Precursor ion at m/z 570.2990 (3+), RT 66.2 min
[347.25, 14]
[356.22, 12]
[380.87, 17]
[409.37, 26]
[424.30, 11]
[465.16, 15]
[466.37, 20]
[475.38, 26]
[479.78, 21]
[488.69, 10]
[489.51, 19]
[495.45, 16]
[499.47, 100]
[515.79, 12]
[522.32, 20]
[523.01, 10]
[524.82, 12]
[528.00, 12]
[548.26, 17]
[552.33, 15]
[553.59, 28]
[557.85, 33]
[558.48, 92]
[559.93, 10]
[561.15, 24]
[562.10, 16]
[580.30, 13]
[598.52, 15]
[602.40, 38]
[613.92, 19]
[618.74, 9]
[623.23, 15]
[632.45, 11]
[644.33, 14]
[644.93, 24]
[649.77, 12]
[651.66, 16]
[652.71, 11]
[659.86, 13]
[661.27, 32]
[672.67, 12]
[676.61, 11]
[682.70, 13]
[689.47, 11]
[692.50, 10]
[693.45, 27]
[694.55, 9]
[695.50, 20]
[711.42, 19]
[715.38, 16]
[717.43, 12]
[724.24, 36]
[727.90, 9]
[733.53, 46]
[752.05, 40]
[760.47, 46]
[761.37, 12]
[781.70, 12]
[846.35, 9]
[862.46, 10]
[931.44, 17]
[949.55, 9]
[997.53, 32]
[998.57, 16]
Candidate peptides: {"TSLYPVVSEGTWLEK": 0.99}
Modified residues: none
Formula: C79H121N17O25
Monoisotopic mass: 1707.8720 Da
Precursor error: +1.9 ppm
Intensity explained: 20%
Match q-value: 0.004
Measured neutral mass: 1707.875 Da
Specificity: one end was not made by the enzyme
Stretches of unproven order: T1-Y4, P5-V6, G10-L13, E14-K15
What each peak is: b7++ = 380.87, b8++ = 424.30, b4 = 465.16, y8++ = 475.38, b9++ = 488.69, y9++ = 524.82, b6 or b12++ = 661.27, b13++ = 717.43, y6 = 733.53, b7 = 760.47, b7 13C = 761.37, y7 = 862.46, y8 = 949.55

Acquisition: Species of origin: Magallana gigas. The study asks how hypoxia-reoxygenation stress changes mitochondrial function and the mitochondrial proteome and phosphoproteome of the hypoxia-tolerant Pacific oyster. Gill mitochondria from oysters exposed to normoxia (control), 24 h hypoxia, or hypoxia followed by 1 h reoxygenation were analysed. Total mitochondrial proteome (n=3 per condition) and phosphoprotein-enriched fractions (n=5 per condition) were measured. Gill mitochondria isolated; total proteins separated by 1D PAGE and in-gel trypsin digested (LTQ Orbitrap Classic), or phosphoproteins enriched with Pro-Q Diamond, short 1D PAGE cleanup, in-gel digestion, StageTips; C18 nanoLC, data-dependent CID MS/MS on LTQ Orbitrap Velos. The proteins had been digested by trypsin. Fragmented using CID. Low-resolution MS/MS; allow 0.5 m/z on fragment masses.